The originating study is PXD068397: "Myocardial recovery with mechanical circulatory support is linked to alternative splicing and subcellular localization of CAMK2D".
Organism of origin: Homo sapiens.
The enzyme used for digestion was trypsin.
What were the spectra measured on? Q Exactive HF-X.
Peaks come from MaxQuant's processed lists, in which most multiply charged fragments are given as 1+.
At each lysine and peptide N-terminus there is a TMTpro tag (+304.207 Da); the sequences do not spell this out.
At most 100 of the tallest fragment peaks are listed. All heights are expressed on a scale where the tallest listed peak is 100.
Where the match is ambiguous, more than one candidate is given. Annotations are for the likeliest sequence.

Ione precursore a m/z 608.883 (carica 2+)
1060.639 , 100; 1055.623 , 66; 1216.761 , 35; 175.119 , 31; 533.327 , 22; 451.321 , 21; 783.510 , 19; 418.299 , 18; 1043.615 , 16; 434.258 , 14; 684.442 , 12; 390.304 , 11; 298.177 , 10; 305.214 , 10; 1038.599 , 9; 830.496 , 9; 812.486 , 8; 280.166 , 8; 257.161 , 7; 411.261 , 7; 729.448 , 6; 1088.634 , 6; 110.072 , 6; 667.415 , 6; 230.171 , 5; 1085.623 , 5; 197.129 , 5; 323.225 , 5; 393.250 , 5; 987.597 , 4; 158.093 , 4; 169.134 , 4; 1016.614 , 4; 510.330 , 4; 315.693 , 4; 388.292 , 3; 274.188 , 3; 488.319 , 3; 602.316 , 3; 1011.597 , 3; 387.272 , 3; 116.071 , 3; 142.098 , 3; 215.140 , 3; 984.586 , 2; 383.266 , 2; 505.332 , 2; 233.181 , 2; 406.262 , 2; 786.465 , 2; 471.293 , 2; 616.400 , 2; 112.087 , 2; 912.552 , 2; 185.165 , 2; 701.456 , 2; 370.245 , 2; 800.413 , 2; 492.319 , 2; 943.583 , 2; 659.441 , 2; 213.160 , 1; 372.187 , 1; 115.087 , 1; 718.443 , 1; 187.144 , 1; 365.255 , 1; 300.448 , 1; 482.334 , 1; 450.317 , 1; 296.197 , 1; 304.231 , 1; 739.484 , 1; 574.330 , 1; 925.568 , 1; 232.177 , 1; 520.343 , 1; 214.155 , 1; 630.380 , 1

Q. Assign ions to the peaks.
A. 175.12 y1 +R, 274.19 y2 +V, 387.27 y3 +I, 488.32 y4 +T, 684.44 y6 +PV, 783.51 y7 +V, 434.26 b1 +E, 533.33 b2 +V, 630.38 b3 +P, 729.45 b4 +V, 830.50 b5 +T, 943.58 b6 +I, 158.09 y1-NH3, 257.16 y2-NH3, 370.25 y3-NH3, 471.29 y4-NH3, 667.42 y6-NH3, 812.49 b5-H2O, 925.57 b6-H2O, 406.26 a1, 505.33 a2, 701.46 a4, 1216.76 p, 280.17 internal PVT-H2O, 296.20 internal VPV, 298.18 internal PVT, 411.26 internal PVTI, 510.33 internal PVTIV, 112.09 imm. R-NH3, 305.21 intact tag

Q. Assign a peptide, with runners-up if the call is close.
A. EVPVTIVR
Certainty: 99%

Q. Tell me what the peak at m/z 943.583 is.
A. Peak at m/z 943.583, assigned b6: the first 6 residues (EVPVTI), charge 1+.